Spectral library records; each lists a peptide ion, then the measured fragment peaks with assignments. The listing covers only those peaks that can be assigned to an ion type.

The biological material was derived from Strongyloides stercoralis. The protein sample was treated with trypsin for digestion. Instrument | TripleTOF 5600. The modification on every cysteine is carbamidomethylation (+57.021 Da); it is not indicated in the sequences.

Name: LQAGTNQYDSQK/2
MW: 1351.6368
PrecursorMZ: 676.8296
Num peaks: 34
101.072 2 Q immonium
147.111 2 y_1
225.127 11 b_2-NH3
242.151 39 b_2
243.111 2 internal NQ
258.144 4 y_2-NH3
275.176 2 y_2
279.096 2 internal YD
295.178 2 b_3-H2O
313.190 12 b_3
362.204 10 y_3
459.224 2 y_4-H2O
471.251 2 b_5
477.228 9 y_4
585.291 2 b_6
620.287 3 y_11^2
667.825 5 p-H2O^2
668.330 7 p-H2O^2 M+1
696.337 1 b_7-NH3
713.359 3 b_7
750.343 2 y_6-H2O
882.397 8 y_7
965.433 2 y_8-H2O
983.454 7 y_8
1022.466 2 y_9-H2O
1023.449 2 y_9-NH3
1040.468 37 y_9
1093.513 5 y_10-H2O
1094.491 3 y_10-NH3
1111.502 100 y_10
1221.560 10 y_11-H2O
1222.542 6 y_11-NH3
1239.575 2 y_11
1352.644 61 p
ID confidence: 99%

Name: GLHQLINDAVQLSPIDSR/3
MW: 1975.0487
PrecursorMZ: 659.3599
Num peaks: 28
143.118 10 a_2
262.156 45 y_2
419.208 9 b_4-NH3
436.240 17 b_4
437.230 16 b_8-H2O^2
490.266 9 y_4
531.296 18 b_10^2
549.326 18 b_5
570.287 9 y_5-NH3
587.319 100 y_5
657.321 7 y_6-NH3
662.396 24 b_6
674.341 90 y_6
735.404 8 b_14-NH3^2
769.426 8 y_7-H2O
776.452 8 b_7
787.438 69 y_7
891.481 12 b_8
898.449 11 y_8-NH3
915.507 68 y_8
934.522 9 a_9
962.511 26 b_9
1014.559 12 y_9
1044.543 9 b_10-NH3
1061.557 20 b_10
1189.624 25 b_11
1302.726 18 b_12
1389.742 13 b_13
ID confidence: 99%

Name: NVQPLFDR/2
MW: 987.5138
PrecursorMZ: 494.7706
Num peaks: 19
120.081 4 F immonium
175.119 6 y_1
186.125 17 a_2
214.121 14 b_2
290.147 5 y_2
325.154 3 b_3-NH3
342.179 14 b_3
379.205 10 y_6-H2O^2
388.212 3 y_6^2
420.190 2 y_3-NH3
437.210 5 y_3
486.277 4 internal QPLF
550.306 9 y_4
629.334 2 y_5-H2O
630.325 7 y_5-NH3
647.355 100 y_5
757.387 3 y_6-H2O
758.391 20 y_6-NH3
775.408 28 y_6
ID confidence: 99%

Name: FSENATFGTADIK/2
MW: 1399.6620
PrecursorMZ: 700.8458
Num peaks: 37
120.080 45 F immonium
129.104 8 y_1-H2O
147.111 6 y_1
207.114 29 a_2
217.082 11 internal SE
217.100 20 b_2-H2O
235.108 17 b_2
244.093 10 internal EN
260.199 34 y_2
331.125 16 internal SEN
345.144 11 internal GTAD
346.139 24 b_3-H2O
375.225 13 y_3
446.265 22 y_4
478.193 17 b_4
521.239 8 a_5
531.230 11 b_5-H2O
532.210 12 b_5-NH3
547.318 13 y_5
549.237 21 b_5
586.322 9 y_6-H2O
604.328 45 y_6
632.278 18 b_6-H2O
633.246 12 b_6-NH3
650.274 16 b_6
751.397 95 y_7
797.346 7 b_7
834.450 10 y_8-H2O
852.451 100 y_8
923.481 55 y_9
1020.485 12 y_10-NH3
1037.535 45 y_10
1141.485 10 b_11
1148.556 24 y_11-H2O
1166.570 30 y_11
1236.577 11 b_12-H2O
1253.598 27 y_12
ID confidence: 99%

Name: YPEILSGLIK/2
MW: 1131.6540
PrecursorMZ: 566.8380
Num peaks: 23
129.102 2 y_1-H2O
136.076 9 Y immonium
147.112 3 y_1
233.129 7 a_2
260.196 5 y_2
261.124 8 b_2
284.198 1 internal GLI
340.190 6 internal PEI
371.233 4 internal ILSG
373.283 1 y_3
390.167 8 b_3
430.306 4 y_4
503.252 3 b_4
517.341 10 y_5
597.328 3 internal PEILSG
630.424 25 y_6
743.508 22 y_7
854.537 2 y_8-H2O
872.549 30 y_8
873.467 3 b_8
969.602 44 y_9
986.563 2 b_9
1132.667 100 p
ID confidence: 99%

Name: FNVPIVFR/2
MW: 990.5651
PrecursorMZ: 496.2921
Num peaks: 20
120.081 10 F immonium
175.121 4 y_1
183.148 3 internal PI-CO
211.144 2 internal PI
234.121 2 a_2
245.096 7 b_2-NH3
262.120 45 b_2
305.161 3 y_2-NH3
310.214 3 internal VPI
322.184 3 y_2
333.193 2 a_3
344.161 2 b_3-NH3
361.188 6 b_3
404.231 2 y_3-NH3
421.251 4 y_3
534.333 9 y_4
614.356 4 y_5-NH3
631.390 100 y_5
730.473 17 y_6
844.511 5 y_7
ID confidence: 99%